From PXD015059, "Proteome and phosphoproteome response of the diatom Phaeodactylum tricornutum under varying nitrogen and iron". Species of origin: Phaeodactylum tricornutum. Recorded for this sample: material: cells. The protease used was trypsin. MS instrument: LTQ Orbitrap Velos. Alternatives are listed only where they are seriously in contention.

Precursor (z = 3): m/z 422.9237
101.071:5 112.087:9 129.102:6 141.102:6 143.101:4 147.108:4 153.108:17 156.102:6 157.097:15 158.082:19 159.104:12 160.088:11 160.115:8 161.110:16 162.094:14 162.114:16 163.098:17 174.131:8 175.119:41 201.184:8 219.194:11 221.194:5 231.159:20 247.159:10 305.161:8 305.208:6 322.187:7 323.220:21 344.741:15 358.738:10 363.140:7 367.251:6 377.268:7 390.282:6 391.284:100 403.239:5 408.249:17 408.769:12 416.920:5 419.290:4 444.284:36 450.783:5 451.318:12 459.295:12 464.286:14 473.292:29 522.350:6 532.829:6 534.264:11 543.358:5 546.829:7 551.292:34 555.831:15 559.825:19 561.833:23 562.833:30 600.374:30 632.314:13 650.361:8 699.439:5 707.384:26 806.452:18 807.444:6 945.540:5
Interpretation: (itraq8)-RVGVQTFR, 0.99
Mods: an iTRAQ 8-plex tag on the N-terminus
Elemental formula: C49[13C]7H95N18[15N]O14
Calculated mass: 1265.7511 Da
Precursor mass error: -1.4 ppm
Matched intensity: 32%
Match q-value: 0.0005
Organism: Phaeodactylum tricornutum
Neutral mass: 1265.749 Da
Order not fixed by the main ion series: Q5-T6
Peak identities: 175.119 -> y1 | 551.292 -> y4 | 600.374 -> b3-NH3 | 473.292 -> b6++ | 707.384 -> y6 | 231.159 -> b1++ | 806.452 -> y7 | 464.286 -> b6-H2O++ | 534.264 -> y4-NH3 | 358.738 -> b4++ | 112.087 -> R-NH3 immonium | 650.361 -> y5 | 305.161 -> y2-NH3 | 546.829 -> b7++ | 322.187 -> y2 | 699.439 -> b4-NH3 | 101.071 -> Q immonium | 543.358 -> b2-NH3 | 416.920 -> precursor-H2O+++